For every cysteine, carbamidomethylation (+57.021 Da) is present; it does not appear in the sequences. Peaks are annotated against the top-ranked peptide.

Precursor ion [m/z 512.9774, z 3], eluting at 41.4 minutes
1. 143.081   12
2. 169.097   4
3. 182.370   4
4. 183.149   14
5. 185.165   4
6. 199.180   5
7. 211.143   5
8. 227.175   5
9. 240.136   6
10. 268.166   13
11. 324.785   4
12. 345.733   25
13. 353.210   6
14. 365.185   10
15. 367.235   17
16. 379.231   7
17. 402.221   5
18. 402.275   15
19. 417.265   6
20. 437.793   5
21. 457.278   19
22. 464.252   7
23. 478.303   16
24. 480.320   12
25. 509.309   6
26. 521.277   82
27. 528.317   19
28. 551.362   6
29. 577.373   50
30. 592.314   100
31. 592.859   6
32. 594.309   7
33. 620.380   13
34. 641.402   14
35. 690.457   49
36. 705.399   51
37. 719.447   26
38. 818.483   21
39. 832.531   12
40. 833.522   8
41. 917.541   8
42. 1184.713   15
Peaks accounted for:
365.185 y3 +M[+15.9949]AK
464.252 y4 +V
521.277 y5 +G
592.314 y6 +A
705.399 y7 +L
818.483 y8 +I
1184.713 y12
592.859 y12++
143.081 b2 +AA
240.136 b3 +P
620.380 b7
719.447 b8 +V
832.531 b9 +I
457.278 y5-CH4SO
528.317 y6-CH4SO
641.402 y7-CH4SO
169.097 internal AP
183.149 internal PI-CO
199.180 internal IL-CO
211.143 internal PI
227.175 internal IL
268.166 internal PAV
367.235 internal PAVV
478.303 internal PIPAV
480.320 internal PAVVI
577.373 internal PIPAVV
Interpretation: AAPIPAVVILAGVM[+15.9949]AK
Conf.: 99%
Mods: oxidation on M14
Chemical formula: C71H125N17O18S
Explained intensity: 77%
Protein's organism: Ferrimicrobium acidiphilum
Neutral mass: 1535.910 Da

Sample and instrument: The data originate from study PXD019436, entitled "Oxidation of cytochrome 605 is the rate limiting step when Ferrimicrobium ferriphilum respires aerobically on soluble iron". The sample was sourced from Ferrimicrobium acidiphilum DSM 19497. The sample: strain: DSM 19497; material: cells. Protease for the digest: trypsin. Fragmentation: HCD; instrument: Orbitrap Fusion.